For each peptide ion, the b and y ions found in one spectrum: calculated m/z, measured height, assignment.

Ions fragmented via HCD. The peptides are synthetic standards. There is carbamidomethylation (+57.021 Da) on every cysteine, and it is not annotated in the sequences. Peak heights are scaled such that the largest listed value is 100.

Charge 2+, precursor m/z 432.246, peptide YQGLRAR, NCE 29
175.119 = 100 = y1
246.156 = 18 = y2
286.685 = 8 = y5^2+
292.129 = 45 = b2
349.151 = 16 = b3
350.714 = 43 = y6^2+
572.363 = 57 = y5
618.336 = 24 = b5
689.373 = 21 = b6

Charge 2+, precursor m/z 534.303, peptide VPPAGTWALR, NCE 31
175.119 = 3 = y1
197.128 = 15 = b2
288.203 = 1 = y2
294.181 = 1 = b3
359.240 = 1 = y3
365.218 = 1 = b4
436.243 = 16 = y8^2+
484.769 = 100 = y9^2+
545.319 = 1 = y4
646.367 = 1 = y5
703.389 = 5 = y6
774.426 = 5 = y7
871.478 = 59 = y8
968.531 = 2 = y9

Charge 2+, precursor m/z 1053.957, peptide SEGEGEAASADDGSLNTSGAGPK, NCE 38
147.113 = 11 = y1
217.082 = 55 = b2
244.166 = 53 = y2
274.103 = 59 = b3
301.187 = 100 = y3
372.224 = 45 = y4
403.146 = 11 = b4
429.246 = 87 = y5
460.167 = 7 = b5
516.278 = 87 = y6
589.210 = 3 = b6
617.325 = 62 = y7
660.247 = 4 = b7
731.368 = 53 = y8
844.452 = 25 = y9
931.484 = 13 = y10
988.506 = 49 = y11
1103.533 = 27 = y12
1218.560 = 22 = y13
1289.597 = 20 = y14
1376.629 = 23 = y15
1447.666 = 14 = y16
1518.703 = 8 = y17

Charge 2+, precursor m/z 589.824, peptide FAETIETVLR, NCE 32
175.119 = 16 = y1
219.113 = 89 = b2
288.203 = 11 = y2
348.155 = 22 = b3
365.727 = 3 = y6^2+
387.271 = 11 = y3
449.203 = 12 = b4
480.772 = 1 = y8^2+
488.319 = 42 = y4
516.290 = 4 = y9^2+
562.287 = 1 = b5
617.362 = 100 = y5
730.446 = 59 = y6
792.377 = 1 = b7
831.493 = 92 = y7
960.536 = 99 = y8
1031.573 = 34 = y9

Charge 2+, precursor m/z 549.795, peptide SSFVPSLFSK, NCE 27
147.113 = 1 = y1
175.071 = 6 = b2
234.145 = 1 = y2
322.140 = 28 = b3
339.695 = 9 = y6^2+
381.213 = 3 = y3
389.229 = 1 = y7^2+
421.208 = 8 = b4
462.763 = 1 = y8^2+
494.297 = 1 = y4
506.279 = 1 = y9^2+
518.261 = 1 = b5
581.329 = 2 = y5
678.382 = 100 = y6
777.451 = 14 = y7
924.519 = 11 = y8
1011.551 = 1 = y9

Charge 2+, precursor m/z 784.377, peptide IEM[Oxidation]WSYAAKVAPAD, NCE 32
205.082 = 7 = y2
243.134 = 27 = b2
302.135 = 100 = y3
373.172 = 23 = y4
390.169 = 43 = b3
600.335 = 15 = y6
671.372 = 12 = y7
742.409 = 11 = y8
905.473 = 13 = y9
992.505 = 22 = y10
1178.584 = 12 = y11
1266.619 = 8 = b11

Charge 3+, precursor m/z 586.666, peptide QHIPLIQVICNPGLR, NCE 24
175.119 = 5 = y1
221.642 = 2 = y4^2+
266.125 = 5 = b2
288.203 = 2 = y2
345.224 = 1 = y3
351.719 = 8 = b6^2+
358.679 = 9 = y6^2+
379.209 = 14 = b3
415.221 = 20 = y7^2+
415.748 = 50 = b7^2+
442.277 = 22 = y4
464.755 = 6 = y8^2+
465.282 = 31 = b8^2+
521.824 = 8 = b9^2+
528.785 = 7 = y9^2+
556.320 = 33 = y5
589.346 = 38 = b5
702.430 = 21 = b6
716.351 = 100 = y6
829.435 = 71 = y7
830.488 = 43 = b7
928.503 = 42 = y8
929.557 = 35 = b8
1042.641 = 2 = b9
1056.562 = 9 = y9

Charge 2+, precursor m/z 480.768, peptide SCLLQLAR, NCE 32
175.119 = 11 = y1
244.153 = 1 = y4^2+
246.156 = 9 = y2
248.070 = 55 = b2
300.695 = 1 = y5^2+
359.240 = 15 = y3
361.154 = 18 = b3
437.252 = 2 = y7^2+
474.238 = 2 = b4
487.299 = 43 = y4
600.383 = 83 = y5
602.297 = 1 = b5
713.467 = 100 = y6
873.497 = 2 = y7

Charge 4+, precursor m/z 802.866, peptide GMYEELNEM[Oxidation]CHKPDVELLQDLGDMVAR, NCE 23
175.119 = 5 = y1
189.069 = 2 = b2
238.636 = 1 = y4^2+
246.156 = 7 = y2
296.150 = 1 = y5^2+
345.224 = 8 = y3
352.133 = 2 = b3
381.202 = 7 = y7^2+
438.716 = 2 = y8^2+
476.265 = 14 = y4
481.175 = 1 = b4
502.745 = 9 = y9^2+
559.287 = 4 = y10^2+
591.292 = 16 = y5
610.218 = 1 = b5
648.313 = 100 = y6
697.966 = 4 = b17^3+
723.302 = 2 = b6
735.660 = 4 = b18^3+
761.397 = 20 = y7
778.346 = 4 = b19^3+
787.398 = 2 = y14^2+
816.689 = 10 = b20^3+
854.383 = 1 = b21^3+
876.424 = 34 = y8
925.381 = 2 = b15^2+
989.903 = 10 = b16^2+
1004.483 = 12 = y9
1046.445 = 30 = b17^2+
1102.987 = 20 = b18^2+
1167.016 = 4 = b19^2+
1224.529 = 24 = b20^2+
1367.096 = 1 = b23^2+

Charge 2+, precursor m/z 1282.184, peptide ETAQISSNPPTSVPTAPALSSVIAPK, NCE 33
147.113 = 4 = y1
231.098 = 5 = b2
244.166 = 37 = y2
302.135 = 2 = b3
315.203 = 18 = y3
428.287 = 11 = y4
430.193 = 31 = b4
527.355 = 2 = y5
543.277 = 20 = b5
614.387 = 6 = y6
630.309 = 6 = b6
701.419 = 9 = y7
717.341 = 2 = b7
719.419 = 1 = y15^2+
814.503 = 3 = y8
831.384 = 10 = b8
866.996 = 57 = y18^2+
928.437 = 2 = b9
982.593 = 37 = y10
1053.630 = 7 = y11
1154.678 = 2 = y12
1251.731 = 100 = y13
1312.638 = 4 = b13
1350.799 = 8 = y14
1437.831 = 6 = y15
1538.879 = 4 = y16
1635.932 = 12 = y17
1732.984 = 42 = y18

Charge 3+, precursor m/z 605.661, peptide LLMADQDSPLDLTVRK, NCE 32
147.113 = 15 = y1
227.175 = 62 = b2
303.214 = 4 = y2
402.282 = 3 = y3
471.293 = 14 = y8^2+
503.330 = 25 = y4
514.809 = 5 = y9^2+
572.322 = 4 = y10^2+
616.414 = 28 = y5
636.351 = 21 = y11^2+
693.865 = 38 = y12^2+
729.383 = 47 = y13^2+
731.441 = 24 = y6
787.365 = 9 = b7
794.904 = 100 = y14^2+
851.446 = 11 = y15^2+
941.578 = 70 = y8
1028.610 = 35 = y9
1143.637 = 20 = y10
1386.722 = 3 = y12

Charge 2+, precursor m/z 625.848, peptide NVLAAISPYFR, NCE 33
175.119 = 9 = y1
214.119 = 85 = b2
322.187 = 2 = y2
327.203 = 49 = b3
398.240 = 17 = b4
469.277 = 13 = b5
485.251 = 1 = y3
582.303 = 23 = y4
669.336 = 63 = y5
782.420 = 49 = y6
853.457 = 76 = y7
924.494 = 100 = y8
1037.578 = 88 = y9

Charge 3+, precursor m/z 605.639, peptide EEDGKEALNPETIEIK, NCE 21
147.113 = 4 = y1
259.092 = 7 = b2
260.197 = 8 = y2
389.239 = 4 = y3
415.237 = 100 = y7^2+
436.703 = 2 = b8^2+
472.258 = 22 = y8^2+
493.725 = 5 = b9^2+
502.324 = 4 = y4
542.251 = 1 = b10^2+
603.371 = 18 = y5
721.398 = 5 = y13^2+
732.414 = 7 = y6
759.316 = 3 = b7
778.912 = 28 = y14^2+
829.467 = 88 = y7
843.433 = 3 = y15^2+
872.400 = 8 = b8
943.509 = 9 = y8
986.443 = 10 = b9

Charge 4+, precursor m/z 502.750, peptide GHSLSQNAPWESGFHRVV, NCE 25
195.088 = 2 = b2
282.120 = 1 = b3
305.651 = 1 = b6^2+
362.672 = 12 = b7^2+
373.256 = 1 = y3
395.204 = 3 = b4
398.191 = 11 = b8^2+
401.222 = 1 = y7^2+
405.209 = 22 = y10^3+
428.888 = 1 = y11^3+
465.743 = 4 = y8^2+
482.236 = 6 = b5
510.315 = 3 = y4
558.783 = 17 = y9^2+
607.309 = 100 = y10^2+
610.294 = 10 = b6
642.828 = 7 = y11^2+
699.849 = 4 = y12^2+
714.405 = 3 = y6
724.337 = 18 = b7
795.374 = 4 = b8
801.437 = 7 = y7
930.479 = 12 = y8
1116.558 = 3 = y9